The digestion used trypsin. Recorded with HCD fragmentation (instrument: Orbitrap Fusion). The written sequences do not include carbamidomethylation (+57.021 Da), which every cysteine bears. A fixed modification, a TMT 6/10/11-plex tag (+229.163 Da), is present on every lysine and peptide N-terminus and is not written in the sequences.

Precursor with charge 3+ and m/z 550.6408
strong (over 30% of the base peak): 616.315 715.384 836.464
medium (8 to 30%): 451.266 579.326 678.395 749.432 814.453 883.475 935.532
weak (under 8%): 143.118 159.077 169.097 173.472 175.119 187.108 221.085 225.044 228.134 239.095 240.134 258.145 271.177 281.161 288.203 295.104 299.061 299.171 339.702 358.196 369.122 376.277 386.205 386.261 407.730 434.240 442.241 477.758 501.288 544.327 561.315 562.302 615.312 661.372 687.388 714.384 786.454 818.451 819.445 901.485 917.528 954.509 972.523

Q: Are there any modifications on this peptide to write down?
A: No, none to report.

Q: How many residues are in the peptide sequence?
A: 13 amino acid residues.

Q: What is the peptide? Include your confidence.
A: GVDDVVSAVQYLR - confident, 99%

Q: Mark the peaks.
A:
- b4, 616.315
- b5, 715.384
- y7, 836.464
- y5, 678.395
- y4, 579.326
- y6, 749.432
- y8, 935.532
- b6, 814.453
- y3, 451.266
- b7-H2O, 883.475
- y1, 175.119
- b3, 501.288
- a5, 687.388
- y4-NH3, 562.302
- b8, 972.523
- b7, 901.485
- internal VS-H2O, 169.097
- y2, 288.203
- internal VQ, 228.134
- y7-NH3, 819.445
- b8-H2O, 954.509
- y7-H2O, 818.451
- a6, 786.454
- internal SA, 159.077
- b2, 386.261
- y3-NH3, 434.240
- internal VSA, 258.145
- internal VS, 187.108
- y5(2+), 339.702
- y2-NH3, 271.177
- internal VSA-H2O, 240.134
- y4-H2O, 561.315
- internal SAVQ, 386.205
- y8-H2O, 917.528
- y5-NH3, 661.372
- internal AVQ, 299.171

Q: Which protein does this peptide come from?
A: Dienelactone hydrolase domain-containing protein (CHLRE_06g258600v5, A0A2K3DMK7), residues 186 to 198.

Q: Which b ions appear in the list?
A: b2, b3, b4, b5, b6, b7 and b8.

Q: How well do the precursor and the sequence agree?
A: The m/z calculates to 550.6402, so the error is +1.1 ppm.